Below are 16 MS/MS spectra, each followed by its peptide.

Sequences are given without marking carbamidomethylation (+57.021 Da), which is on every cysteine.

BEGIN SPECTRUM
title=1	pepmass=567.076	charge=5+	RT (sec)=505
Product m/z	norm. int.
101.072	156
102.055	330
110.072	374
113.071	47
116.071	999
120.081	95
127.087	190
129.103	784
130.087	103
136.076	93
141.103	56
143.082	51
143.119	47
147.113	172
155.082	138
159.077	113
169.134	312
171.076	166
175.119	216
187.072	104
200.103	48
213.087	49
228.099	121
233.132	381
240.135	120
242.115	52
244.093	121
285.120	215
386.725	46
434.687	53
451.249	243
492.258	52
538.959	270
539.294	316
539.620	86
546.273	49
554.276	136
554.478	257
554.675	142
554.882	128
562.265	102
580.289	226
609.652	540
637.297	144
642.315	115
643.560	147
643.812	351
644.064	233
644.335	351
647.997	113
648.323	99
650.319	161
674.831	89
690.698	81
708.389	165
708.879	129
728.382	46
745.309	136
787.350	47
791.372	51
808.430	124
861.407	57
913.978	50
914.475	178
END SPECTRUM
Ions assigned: 175.119: y1, 386.725: y6(2+), 451.249: y7(2+), 580.289: y9(2+), 644.335: y10(2+), 708.389: y11(2+), 538.959: y13(3+), 913.978: y15(2+), 609.652: y15(3+), 647.997: y16(3+), 690.698: y17(3+), 233.132: a2, 554.276: precursor-CH4SO(5+), 244.093: GGE internal, 101.072: imm(Q), 102.055: imm(E), 539.294: y13(3+) iso1, 554.478: precursor-CH4SO(5+) iso1, 554.675: precursor-CH4SO(5+) iso2
Putative IDs: {"M(+15.99)LGGEEEKDPDAQKKEEERQEALR": 0.90}
Modified residues: oxidation on M1
Calculated mass: 2830.3403 Da
Protein match: Complexin-2 (CPLX2, Q6PUV4)
Residues: 19-42
Protein's organism: Homo sapiens
Observed mass: 2830.344 Da
Order not fixed by the main ion series: M1-E7, P10-D11, A12-Q13, R19-L23

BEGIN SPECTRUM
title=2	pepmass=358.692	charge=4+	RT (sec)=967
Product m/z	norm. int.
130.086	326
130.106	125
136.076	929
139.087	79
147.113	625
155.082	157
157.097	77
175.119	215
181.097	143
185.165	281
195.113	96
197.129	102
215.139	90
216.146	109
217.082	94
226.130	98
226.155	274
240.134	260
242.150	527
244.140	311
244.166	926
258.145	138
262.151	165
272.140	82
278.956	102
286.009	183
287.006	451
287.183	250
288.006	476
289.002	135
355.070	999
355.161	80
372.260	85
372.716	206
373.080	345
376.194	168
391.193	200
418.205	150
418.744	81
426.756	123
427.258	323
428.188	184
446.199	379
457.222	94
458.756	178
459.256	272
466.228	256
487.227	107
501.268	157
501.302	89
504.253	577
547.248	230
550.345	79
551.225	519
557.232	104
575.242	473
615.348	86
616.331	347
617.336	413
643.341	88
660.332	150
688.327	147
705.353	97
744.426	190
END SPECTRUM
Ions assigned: 147.113: y1, 244.166: y2, 372.260: y3, 501.302: y4, 616.331: y5, 744.426: y6, 372.716: y6(2+), 244.140: b2, 446.199: b4, 575.242: b5, 688.327: b6, 466.228: b8(2+), 130.086: y1-NH3, 226.155: y2-H2O, 242.150: y4-H2O(2+), 226.130: b2-H2O, 428.188: b4-H2O, 557.232: b5-H2O, 457.222: b8-H2O(2+), 216.146: a2, 418.205: a4, 547.248: a5, 660.332: a6, 501.268: KDEK internal
Putative IDs: {"RSDSELKDEKPK": 0.99}
Modified residues: none
Calculated mass: 1430.7365 Da
Protein match: Regulator of nonsense transcripts 3B (UPF3B, Q9BZI7)
Residues: 324-335
Protein's organism: Homo sapiens
Observed mass: 1430.739 Da
Order not fixed by the main ion series: R1-S2, D3-S4

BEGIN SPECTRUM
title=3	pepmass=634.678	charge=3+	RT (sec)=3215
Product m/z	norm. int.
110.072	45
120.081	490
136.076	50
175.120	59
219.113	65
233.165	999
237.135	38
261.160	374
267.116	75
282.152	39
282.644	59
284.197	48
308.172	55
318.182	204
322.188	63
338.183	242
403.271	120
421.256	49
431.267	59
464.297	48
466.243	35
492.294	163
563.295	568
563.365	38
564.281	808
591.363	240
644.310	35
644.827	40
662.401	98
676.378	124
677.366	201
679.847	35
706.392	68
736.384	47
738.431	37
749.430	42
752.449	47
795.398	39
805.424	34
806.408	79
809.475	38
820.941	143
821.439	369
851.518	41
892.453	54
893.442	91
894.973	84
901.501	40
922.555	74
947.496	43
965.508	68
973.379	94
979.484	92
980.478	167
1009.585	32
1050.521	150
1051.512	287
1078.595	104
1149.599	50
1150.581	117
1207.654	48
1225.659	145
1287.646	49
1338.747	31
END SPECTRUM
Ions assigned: 175.120: y1, 338.183: y2, 564.281: y4, 282.644: y4(2+), 677.366: y5, 806.408: y6, 893.442: y7, 980.478: y8, 1051.512: y9, 1150.581: y10, 1287.646: y11, 679.847: y12(2+), 736.384: y13(2+), 821.439: y15(2+), 894.973: y16(2+), 261.160: b2, 318.182: b3, 431.267: b4, 752.449: b7, 851.518: b8, 922.555: b9, 1009.585: b10, 1225.659: b12, 1338.747: b13, 1207.654: b12-H2O, 233.165: a2, 403.271: a4, 237.135: HV internal, 284.197: GIL internal, 308.172: AHV internal, 322.188: LAH internal, 421.256: LAHV internal, 110.072: imm(H), 120.081: imm(F), 136.076: imm(Y)
Putative IDs: {"LFGILAHVASSELPQ(+0.98)YR": 0.99}
Modified residues: deamidation on Q15
Calculated mass: 1901.0047 Da
Protein match: Leucine-rich repeat-containing protein 49 (LRRC49, Q8IUZ0)
Residues: 543-559
Protein's organism: Homo sapiens
Observed mass: 1901.012 Da
Order not fixed by the main ion series: P14-Q15

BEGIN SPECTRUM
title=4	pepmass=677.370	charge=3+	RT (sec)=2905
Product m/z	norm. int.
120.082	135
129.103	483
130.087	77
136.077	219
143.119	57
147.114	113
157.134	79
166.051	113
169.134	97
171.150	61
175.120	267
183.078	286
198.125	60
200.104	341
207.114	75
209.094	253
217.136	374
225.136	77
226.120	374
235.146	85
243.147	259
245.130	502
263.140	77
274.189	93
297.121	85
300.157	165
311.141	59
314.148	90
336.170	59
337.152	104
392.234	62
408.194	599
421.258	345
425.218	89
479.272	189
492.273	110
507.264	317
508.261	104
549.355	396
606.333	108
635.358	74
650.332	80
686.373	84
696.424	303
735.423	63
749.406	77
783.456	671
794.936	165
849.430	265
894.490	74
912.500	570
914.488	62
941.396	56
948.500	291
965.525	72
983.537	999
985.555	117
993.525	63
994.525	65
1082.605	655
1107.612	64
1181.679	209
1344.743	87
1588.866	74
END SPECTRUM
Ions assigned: 175.120: y1, 274.189: y2, 421.258: y3, 549.355: y4, 696.424: y5, 783.456: y6, 392.234: y6(2+), 912.500: y7, 983.537: y8, 492.273: y8(2+), 1082.605: y9, 1181.679: y10, 1344.743: y11, 1588.866: y13, 794.936: y13(2+), 200.104: b2, 314.148: b3, 686.373: b6, 849.430: b7, 425.218: b7(2+), 948.500: b8, 894.490: y7-H2O, 965.525: y8-H2O, 183.078: b2-NH3, 297.121: b3-NH3, 217.136: PF-CO internal, 235.146: YV-CO internal, 243.147: NK internal, 245.130: PF internal, 263.140: YV internal, 300.157: VAE internal, 311.141: FY internal, 408.194: PFY internal, 507.264: PFYV internal, 606.333: PFYVV internal, 120.082: imm(F), 136.077: imm(Y)
Putative IDs: {"AQNKPFYVVAESFKFVR": 0.99}
Modified residues: none
Calculated mass: 2029.0785 Da
Protein match: Translation initiation factor eIF2B subunit alpha (EIF2B1, Q14232)
Residues: 221-237
Protein's organism: Homo sapiens
Observed mass: 2029.088 Da
Order not fixed by the main ion series: A1-Q2, P5-F6

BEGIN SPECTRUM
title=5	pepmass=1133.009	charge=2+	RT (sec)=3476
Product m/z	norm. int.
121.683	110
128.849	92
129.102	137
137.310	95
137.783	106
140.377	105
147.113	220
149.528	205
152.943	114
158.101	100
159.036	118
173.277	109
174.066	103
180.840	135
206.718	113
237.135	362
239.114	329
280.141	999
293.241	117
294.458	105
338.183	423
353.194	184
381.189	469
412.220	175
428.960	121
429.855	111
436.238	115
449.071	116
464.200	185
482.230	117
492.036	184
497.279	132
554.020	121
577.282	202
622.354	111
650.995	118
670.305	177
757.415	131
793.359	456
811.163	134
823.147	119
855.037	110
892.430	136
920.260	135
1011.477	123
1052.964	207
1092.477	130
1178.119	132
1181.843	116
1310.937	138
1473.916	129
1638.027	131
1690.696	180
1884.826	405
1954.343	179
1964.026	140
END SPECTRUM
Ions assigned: 147.113: y1, 464.200: y4, 577.282: y5, 793.359: y7, 892.430: y8, 1884.826: y17, 280.141: b2, 381.189: b3, 129.102: y1-H2O, 1052.964: y19-H2O(2+), 353.194: a3, 412.220: PSGAV internal
Putative IDs: {"(+43.01)-VHTPSGAVEECYVSELDSDK": 0.90}
Modified residues: carbamylation on the N-terminus
Calculated mass: 2263.9903 Da
Protein match: Filamin-C (FLNC, Q14315)
Residues: 2444-2463
Protein's organism: Homo sapiens
Observed mass: 2264.003 Da
Order not fixed by the main ion series: V1-H2, P4-Y12, S14-E15, D17-D19

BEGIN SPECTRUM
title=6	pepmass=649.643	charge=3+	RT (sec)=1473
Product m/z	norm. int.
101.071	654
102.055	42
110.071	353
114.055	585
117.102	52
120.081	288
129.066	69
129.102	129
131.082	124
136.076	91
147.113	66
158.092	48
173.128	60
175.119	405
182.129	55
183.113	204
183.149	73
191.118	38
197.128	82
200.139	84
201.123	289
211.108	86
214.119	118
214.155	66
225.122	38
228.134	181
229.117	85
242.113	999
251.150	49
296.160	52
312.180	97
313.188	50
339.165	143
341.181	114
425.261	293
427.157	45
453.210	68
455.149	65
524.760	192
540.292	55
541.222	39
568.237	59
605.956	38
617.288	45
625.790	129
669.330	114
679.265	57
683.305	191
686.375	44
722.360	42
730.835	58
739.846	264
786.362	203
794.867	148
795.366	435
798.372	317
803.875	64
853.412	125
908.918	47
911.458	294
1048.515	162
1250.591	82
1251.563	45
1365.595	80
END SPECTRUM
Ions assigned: 175.119: y1, 312.180: y2, 425.261: y3, 540.292: y4, 669.330: y5, 798.372: y6, 911.458: y7, 1048.515: y8, 524.760: y8(2+), 625.790: y10(2+), 1365.595: y11, 683.305: y11(2+), 739.846: y12(2+), 803.875: y13(2+), 853.412: y14(2+), 114.055: b1, 242.113: b2, 341.181: b3, 158.092: y1-NH3, 730.835: y12-H2O(2+), 794.867: y13-H2O(2+), 795.366: y13-NH3(2+), 908.918: y15-NH3(2+), 214.119: a2, 313.188: a3, 200.139: QV-CO internal, 201.123: LD-CO internal, 228.134: QV internal, 229.117: LD internal, 251.150: HL internal, 453.210: SDHL internal, 455.149: DSDH internal, 101.071: imm(Q), 102.055: imm(E), 110.071: imm(H)
Putative IDs: {"(+42.01)-AQVQLDSDHLEEDIHR": 0.99}
Modified residues: acetylation on the N-terminus
Calculated mass: 1945.9130 Da
Protein match: Neurofilament medium polypeptide (NEFM, P07197)
Residues: 169-184
Protein's organism: Homo sapiens
Observed mass: 1945.907 Da
Order not fixed by the main ion series: S7-D8

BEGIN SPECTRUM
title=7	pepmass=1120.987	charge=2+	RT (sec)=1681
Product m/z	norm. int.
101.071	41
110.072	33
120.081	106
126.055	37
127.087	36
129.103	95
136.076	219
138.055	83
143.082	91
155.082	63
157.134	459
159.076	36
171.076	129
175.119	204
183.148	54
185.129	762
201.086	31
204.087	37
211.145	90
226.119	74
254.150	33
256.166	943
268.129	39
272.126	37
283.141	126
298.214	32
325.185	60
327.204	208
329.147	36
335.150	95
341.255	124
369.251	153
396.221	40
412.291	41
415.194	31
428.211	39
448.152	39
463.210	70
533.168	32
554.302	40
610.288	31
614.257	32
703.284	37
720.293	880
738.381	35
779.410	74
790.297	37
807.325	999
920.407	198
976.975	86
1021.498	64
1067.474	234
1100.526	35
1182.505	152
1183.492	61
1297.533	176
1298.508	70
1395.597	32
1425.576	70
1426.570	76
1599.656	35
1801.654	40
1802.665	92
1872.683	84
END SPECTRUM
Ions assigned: 175.119: y1, 335.150: y2, 463.210: y4, 720.293: y6, 807.325: y7, 920.407: y8, 1067.474: y9, 1182.505: y10, 1297.533: y11, 790.297: y7-NH3, 256.166: AIA internal, 298.214: IAI internal, 369.251: IAIA internal, 101.071: imm(Q), 120.081: imm(F)
Putative IDs: {"(+43.01)-AIAIASDMQDDFISPCGACR": 0.99}
Modified residues: carbamylation on the N-terminus
Calculated mass: 2239.9660 Da
Protein match: Cytidine deaminase (CDA, P32320)
Residues: 84-103
Protein's organism: Homo sapiens
Observed mass: 2239.959 Da
Order not fixed by the main ion series: A1-Q9, P15-C16, G17-A18

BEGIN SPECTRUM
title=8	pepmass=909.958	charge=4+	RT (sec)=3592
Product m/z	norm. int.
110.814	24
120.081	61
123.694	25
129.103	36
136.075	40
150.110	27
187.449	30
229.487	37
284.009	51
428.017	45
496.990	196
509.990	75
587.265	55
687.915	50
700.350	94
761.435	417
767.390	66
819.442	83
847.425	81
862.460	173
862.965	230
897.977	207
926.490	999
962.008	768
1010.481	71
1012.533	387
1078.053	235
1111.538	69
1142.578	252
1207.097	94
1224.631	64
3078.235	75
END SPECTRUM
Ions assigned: 761.435: y13(2+), 862.460: y15(2+), 897.977: y16(2+), 926.490: y17(2+), 962.008: y18(2+), 1012.533: y19(2+), 1078.053: y20(2+), 1142.578: y21(2+), 587.265: b5, 700.350: b6, 847.425: b7, 1010.481: b8, 1111.538: b9, 1224.631: b10, 120.081: imm(F), 136.075: imm(Y), 862.965: y15(2+) iso1
Putative IDs: {"DKDDILFYTLQEMTAGASDYFSLVSVNRPALR picked at isotope +1": 0.85}
Modified residues: none
Calculated mass: 3634.7977 Da
Protein match: Cadherin-related family member 5 (CDHR5, Q9HBB8)
Residues: 155-186
Protein's organism: Homo sapiens
Observed mass: 3635.803 Da (M+1 peak)
Order not fixed by the main ion series: D1-I5, S18-D19, Y20-R32

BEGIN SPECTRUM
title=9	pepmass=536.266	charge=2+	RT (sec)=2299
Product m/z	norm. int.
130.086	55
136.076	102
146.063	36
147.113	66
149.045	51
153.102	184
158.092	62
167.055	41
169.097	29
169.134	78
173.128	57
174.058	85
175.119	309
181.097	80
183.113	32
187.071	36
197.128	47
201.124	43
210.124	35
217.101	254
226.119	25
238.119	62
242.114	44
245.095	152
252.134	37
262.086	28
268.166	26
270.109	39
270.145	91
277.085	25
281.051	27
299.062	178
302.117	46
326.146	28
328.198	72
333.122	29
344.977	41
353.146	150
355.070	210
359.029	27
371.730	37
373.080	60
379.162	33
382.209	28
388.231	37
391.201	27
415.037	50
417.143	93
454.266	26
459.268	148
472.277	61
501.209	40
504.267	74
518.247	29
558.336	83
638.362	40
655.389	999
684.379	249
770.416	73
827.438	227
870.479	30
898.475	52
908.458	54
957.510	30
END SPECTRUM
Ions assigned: 175.119: y1, 388.231: y3, 459.268: y4, 558.336: y5, 655.389: y6, 328.198: y6(2+), 770.416: y7, 827.438: y8, 898.475: y9, 174.058: b1, 245.095: b2, 302.117: b3, 417.143: b4, 158.092: y1-NH3, 638.362: y6-NH3, 146.063: a1, 217.101: a2, 169.134: PV-CO internal, 197.128: PV internal, 268.166: PVA internal, 270.109: GDP internal, 382.209: PVAN internal
Putative IDs: {"(+42.01)-MAGDPVANVR": 0.99}
Modified residues: acetylation on the N-terminus
Calculated mass: 1070.5179 Da
Protein match: Serine/threonine-protein phosphatase 2A 65 kDa regulatory subunit A alpha isoform (PPP2R1A, P30153)
Residues: 528-537
Protein's organism: Homo sapiens
Observed mass: 1070.517 Da
Order not fixed by the main ion series: N8-V9

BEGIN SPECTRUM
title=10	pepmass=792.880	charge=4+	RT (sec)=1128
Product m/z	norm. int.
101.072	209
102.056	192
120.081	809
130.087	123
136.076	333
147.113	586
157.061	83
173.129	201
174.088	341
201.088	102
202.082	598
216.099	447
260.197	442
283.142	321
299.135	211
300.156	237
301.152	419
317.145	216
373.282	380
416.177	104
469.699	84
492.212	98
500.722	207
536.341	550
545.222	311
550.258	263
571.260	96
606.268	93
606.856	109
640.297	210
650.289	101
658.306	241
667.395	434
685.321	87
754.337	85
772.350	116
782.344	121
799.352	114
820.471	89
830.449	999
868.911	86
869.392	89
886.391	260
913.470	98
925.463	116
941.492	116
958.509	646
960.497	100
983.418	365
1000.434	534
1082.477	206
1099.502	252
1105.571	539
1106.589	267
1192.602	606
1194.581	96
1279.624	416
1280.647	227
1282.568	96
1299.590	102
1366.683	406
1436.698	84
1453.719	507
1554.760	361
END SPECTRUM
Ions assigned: 147.113: y1, 260.197: y2, 373.282: y3, 536.341: y4, 667.395: y5, 830.449: y6, 958.509: y7, 1105.571: y8, 1192.602: y9, 1279.624: y10, 1366.683: y11, 1453.719: y12, 1554.760: y13, 202.082: b2, 301.152: b3, 416.177: b4, 545.222: b5, 658.306: b6, 772.350: b7, 886.391: b8, 1000.434: b9, 1099.502: b10, 1299.590: b12, 130.087: y1-NH3, 941.492: y7-NH3, 1436.698: y12-NH3, 283.142: b3-H2O, 640.297: b6-H2O, 754.337: b7-H2O, 983.418: b9-NH3, 1082.477: b10-NH3, 1282.568: b12-NH3, 174.088: a2, 201.088: EA internal, 216.099: SQ internal, 299.135: SQT-H2O internal, 300.156: VEA internal, 317.145: SQT internal, 571.260: YMYL internal, 101.072: imm(Q), 102.056: imm(E), 120.081: imm(F), 136.076: imm(Y)
Putative IDs: {"NSVDELNNNVEAVSQTSSSSFQYMYLLK picked at isotope +1": 0.90}
Modified residues: none
Calculated mass: 3166.4765 Da
Protein match: Fibrinogen beta chain (FGB, P02675)
Residues: 125-152
Protein's organism: Homo sapiens
Observed mass: 3167.491 Da (M+1 peak)
Order not fixed by the main ion series: N1-S2, E11-A12, V13-Q15

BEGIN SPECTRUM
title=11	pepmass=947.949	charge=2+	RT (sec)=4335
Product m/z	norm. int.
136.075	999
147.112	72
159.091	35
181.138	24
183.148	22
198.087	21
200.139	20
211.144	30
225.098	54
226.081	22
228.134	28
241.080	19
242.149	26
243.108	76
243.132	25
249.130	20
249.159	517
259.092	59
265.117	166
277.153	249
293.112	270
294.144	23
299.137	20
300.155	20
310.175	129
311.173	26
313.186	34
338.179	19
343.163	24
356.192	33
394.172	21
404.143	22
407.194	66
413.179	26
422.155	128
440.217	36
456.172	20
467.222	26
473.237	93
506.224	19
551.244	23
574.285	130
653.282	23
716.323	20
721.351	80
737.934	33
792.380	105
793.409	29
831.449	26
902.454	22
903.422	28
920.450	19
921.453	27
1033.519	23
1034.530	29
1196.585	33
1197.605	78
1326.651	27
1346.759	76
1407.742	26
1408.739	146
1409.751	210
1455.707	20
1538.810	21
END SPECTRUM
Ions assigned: 147.112: y1, 310.175: y2, 473.237: y3, 574.285: y4, 721.351: y5, 792.380: y6, 920.450: y7, 1033.519: y8, 1196.585: y9, 277.153: b2, 440.217: b3, 903.422: y7-NH3, 551.244: b4-H2O, 249.159: a2, 241.080: EE-H2O internal, 242.149: LQ internal, 259.092: EE internal, 265.117: TY internal, 293.112: YE internal, 313.186: LQA internal, 404.143: YEE-H2O internal, 422.155: YEE internal, 136.075: imm(Y), 921.453: y7 iso1, 1034.530: y8 iso1
Putative IDs: {"YLYEEYLQAFTYYK picked at isotope +1": 0.90}
Modified residues: none
Calculated mass: 1892.8873 Da
Protein match: ATP-binding cassette sub-family D member 3 (ABCD3, P28288)
Residues: 161-174
Protein's organism: Homo sapiens
Observed mass: 1893.883 Da (M+1 peak)
Order not fixed by the main ion series: Y1-L2

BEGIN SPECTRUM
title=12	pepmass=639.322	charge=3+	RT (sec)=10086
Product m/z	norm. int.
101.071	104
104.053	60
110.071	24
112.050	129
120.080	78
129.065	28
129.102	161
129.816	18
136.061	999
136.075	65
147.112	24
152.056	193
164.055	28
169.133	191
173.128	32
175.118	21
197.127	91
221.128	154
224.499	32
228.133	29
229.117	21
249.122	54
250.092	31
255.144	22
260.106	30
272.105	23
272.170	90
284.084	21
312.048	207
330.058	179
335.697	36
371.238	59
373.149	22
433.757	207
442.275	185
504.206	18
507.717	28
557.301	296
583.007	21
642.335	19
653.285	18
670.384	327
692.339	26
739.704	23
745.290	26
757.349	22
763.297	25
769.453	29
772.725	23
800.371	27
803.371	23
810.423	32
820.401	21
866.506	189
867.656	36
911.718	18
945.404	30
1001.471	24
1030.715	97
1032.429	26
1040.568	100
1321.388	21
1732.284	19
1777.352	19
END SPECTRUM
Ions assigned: 175.118: y1, 272.170: y2, 371.238: y3, 442.275: y4, 557.301: y5, 670.384: y6, 335.697: y6(2+), 769.453: y7, 866.506: y8, 433.757: y8(2+), 1040.568: y10, 129.065: b2, 260.106: b3, 763.297: b8, 255.144: y2-NH3, 745.290: b8-H2O, 945.404: b10-H2O, 1032.429: b11-H2O, 101.071: a2, 104.053: imm(M)
Putative IDs: {"AGMSSNQSISSPVLDAVPR": 0.99}
Modified residues: none
Calculated mass: 1914.9469 Da
Protein match: Serine/arginine repetitive matrix protein 2 (SRRM2, Q9UQ35)
Residues: 1394-1412
Protein's organism: Homo sapiens
Observed mass: 1914.944 Da
Order not fixed by the main ion series: A1-G2, S4-S8

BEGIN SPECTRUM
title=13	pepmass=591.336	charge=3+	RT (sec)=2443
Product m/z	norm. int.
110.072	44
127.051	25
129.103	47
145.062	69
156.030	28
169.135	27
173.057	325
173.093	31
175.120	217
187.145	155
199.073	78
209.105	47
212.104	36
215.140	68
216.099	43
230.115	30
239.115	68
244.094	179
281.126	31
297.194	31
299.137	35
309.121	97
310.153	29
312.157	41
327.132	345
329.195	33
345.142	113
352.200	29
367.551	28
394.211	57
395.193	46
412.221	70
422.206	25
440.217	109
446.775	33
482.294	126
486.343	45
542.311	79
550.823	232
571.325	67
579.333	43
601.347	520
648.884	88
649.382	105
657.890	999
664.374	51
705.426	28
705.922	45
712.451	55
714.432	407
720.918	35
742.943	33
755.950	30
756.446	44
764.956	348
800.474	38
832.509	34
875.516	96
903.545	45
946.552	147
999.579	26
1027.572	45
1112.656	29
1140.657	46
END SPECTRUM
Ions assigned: 175.120: y1, 486.343: y4, 446.775: y7(2+), 482.294: y8(2+), 550.823: y9(2+), 601.347: y10(2+), 657.890: y11(2+), 714.432: y12(2+), 764.956: y13(2+), 800.474: y14(2+), 173.057: b2, 244.094: b3, 345.142: b4, 712.451: y6-NH3, 875.516: y7-NH3, 946.552: y8-NH3, 542.311: y9-NH3(2+), 648.884: y11-H2O(2+), 649.382: y11-NH3(2+), 705.426: y12-H2O(2+), 705.922: y12-NH3(2+), 755.950: y13-H2O(2+), 756.446: y13-NH3(2+), 327.132: b4-H2O, 440.217: b5-H2O, 145.062: a2, 216.099: a3, 173.093: AT internal, 187.145: TI-CO internal, 209.105: HA internal, 212.104: GAT-H2O internal, 215.140: TI internal, 230.115: GAT internal, 239.115: TH internal, 310.153: THA internal, 352.200: LTH internal, 110.072: imm(H)
Putative IDs: {"DGATILTHAYSRVVLR": 0.99}
Modified residues: none
Calculated mass: 1770.9741 Da
Protein match: Translation initiation factor eIF2B subunit alpha (EIF2B1, Q14232)
Residues: 121-136
Protein's organism: Homo sapiens
Observed mass: 1770.986 Da
Order not fixed by the main ion series: D1-G2, Y10-R12, V13-L15

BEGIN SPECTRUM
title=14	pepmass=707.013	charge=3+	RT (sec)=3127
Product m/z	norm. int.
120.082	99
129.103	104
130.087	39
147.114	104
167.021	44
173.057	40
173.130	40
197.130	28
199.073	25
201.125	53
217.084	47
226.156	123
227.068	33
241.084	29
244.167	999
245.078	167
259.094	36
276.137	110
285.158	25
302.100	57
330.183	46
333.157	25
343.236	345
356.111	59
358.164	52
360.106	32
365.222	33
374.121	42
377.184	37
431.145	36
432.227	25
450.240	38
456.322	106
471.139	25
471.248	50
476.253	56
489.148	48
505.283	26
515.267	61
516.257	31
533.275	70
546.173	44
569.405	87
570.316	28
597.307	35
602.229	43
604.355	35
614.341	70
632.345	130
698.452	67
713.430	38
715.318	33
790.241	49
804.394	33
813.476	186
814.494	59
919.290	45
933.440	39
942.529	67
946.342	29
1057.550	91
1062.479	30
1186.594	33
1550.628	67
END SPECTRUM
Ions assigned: 147.114: y1, 244.167: y2, 343.236: y3, 456.322: y4, 569.405: y5, 698.452: y6, 813.476: y7, 942.529: y8, 1057.550: y9, 1186.594: y10, 201.125: b2, 476.253: b4, 533.275: b5, 632.345: b6, 804.394: b8, 933.440: b9, 1062.479: b10, 1550.628: b14, 129.103: y1-H2O, 130.087: y1-NH3, 226.156: y2-H2O, 330.183: b3-H2O, 515.267: b5-H2O, 614.341: b6-H2O, 173.130: a2, 505.283: a5, 173.057: GD internal, 197.130: VP internal, 217.084: DE-CO internal, 227.068: DE-H2O internal, 241.084: EE-H2O internal, 245.078: DE internal, 259.094: EE internal, 276.137: FQ internal, 285.158: QGV internal, 302.100: GDE internal, 333.157: FQG internal, 356.111: DEE-H2O internal, 358.164: DEI internal, 360.106: DED internal, 374.121: DEE internal, 377.184: TFQ internal, 431.145: GDEE internal, 432.227: FQGV internal, 471.248: DEII internal, 489.148: DEED internal, 120.082: imm(F)
Putative IDs: {"VTFQGVGDEEDEDEIIVPK": 0.99}
Modified residues: none
Calculated mass: 2118.0005 Da
Protein match: CD2 antigen cytoplasmic tail-binding protein 2 (CD2BP2, O95400)
Residues: 6-24
Protein's organism: Homo sapiens
Observed mass: 2118.017 Da
Order not fixed by the main ion series: V1-T2, F3-Q4, G7-D8

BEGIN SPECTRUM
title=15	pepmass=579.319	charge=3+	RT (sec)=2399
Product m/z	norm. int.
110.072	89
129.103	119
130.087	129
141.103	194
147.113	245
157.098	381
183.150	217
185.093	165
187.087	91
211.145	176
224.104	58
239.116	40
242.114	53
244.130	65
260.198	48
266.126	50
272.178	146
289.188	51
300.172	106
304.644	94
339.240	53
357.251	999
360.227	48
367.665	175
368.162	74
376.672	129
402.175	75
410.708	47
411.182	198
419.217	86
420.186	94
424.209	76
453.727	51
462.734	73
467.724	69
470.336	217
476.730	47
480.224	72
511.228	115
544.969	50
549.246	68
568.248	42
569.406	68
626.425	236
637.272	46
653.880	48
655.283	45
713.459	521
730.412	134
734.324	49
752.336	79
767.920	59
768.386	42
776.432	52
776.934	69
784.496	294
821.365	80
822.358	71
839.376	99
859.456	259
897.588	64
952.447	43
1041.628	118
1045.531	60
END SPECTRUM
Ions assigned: 147.113: y1, 260.198: y2, 357.251: y3, 470.336: y4, 569.406: y5, 626.425: y6, 713.459: y7, 784.496: y8, 897.588: y9, 1041.628: y11, 653.880: y13(2+), 776.432: y16(2+), 185.093: b2, 242.114: b3, 752.336: b8, 376.672: b8(2+), 839.376: b9, 420.186: b9(2+), 952.447: b10, 476.730: b10(2+), 129.103: y1-H2O, 130.087: y1-NH3, 339.240: y3-H2O, 767.920: y16-NH3(2+), 224.104: b3-H2O, 549.246: b6-H2O, 734.324: b8-H2O, 367.665: b8-H2O(2+), 368.162: b8-NH3(2+), 821.365: b9-H2O, 411.182: b9-H2O(2+), 467.724: b10-H2O(2+), 157.098: a2, 183.150: LP-CO internal, 211.145: LP internal, 239.116: TH internal, 244.130: SGV internal, 266.126: HQ internal, 480.224: PGSTH internal, 110.072: imm(H), 776.934: y16(2+) iso1
Putative IDs: {"SPGSTHQGSLASGVLPIK": 0.99}
Modified residues: none
Calculated mass: 1734.9264 Da
Protein match: ADP-ribosylation factor-like protein 17 (ARL17A, Q8IVW1)
Residues: 90-107
Protein's organism: Homo sapiens
Observed mass: 1734.935 Da
Order not fixed by the main ion series: S1-P2, S4-T5, H6-Q7

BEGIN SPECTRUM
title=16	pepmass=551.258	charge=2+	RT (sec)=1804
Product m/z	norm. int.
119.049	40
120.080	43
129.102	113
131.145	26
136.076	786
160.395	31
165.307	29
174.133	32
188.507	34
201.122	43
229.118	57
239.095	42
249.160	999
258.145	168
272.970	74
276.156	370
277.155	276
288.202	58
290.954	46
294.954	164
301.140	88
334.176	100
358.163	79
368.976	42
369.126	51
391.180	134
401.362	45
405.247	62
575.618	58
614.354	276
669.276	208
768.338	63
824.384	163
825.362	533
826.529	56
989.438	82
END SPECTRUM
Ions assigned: 276.156: y2, 391.180: y3, 669.276: y5, 768.338: y6, 825.362: y7, 277.155: b2, 334.176: b3, 129.102: y1-H2O, 258.145: y2-H2O, 249.160: a2, 136.076: imm(Y)
Putative IDs: {"LYGVYDN(+0.98)EK": 0.99}
Modified residues: deamidation on N7
Calculated mass: 1100.5026 Da
Protein match: Inactive phospholipase D5 (PLD5, Q8N7P1)
Residues: 287-295
Protein's organism: Homo sapiens
Observed mass: 1100.501 Da
Order not fixed by the main ion series: L1-Y2, Y5-D6, E8-K9

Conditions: Sample origin: Homo sapiens. Proteins were subjected to digestion with trypsin. The peptide ions were fragmented by HCD.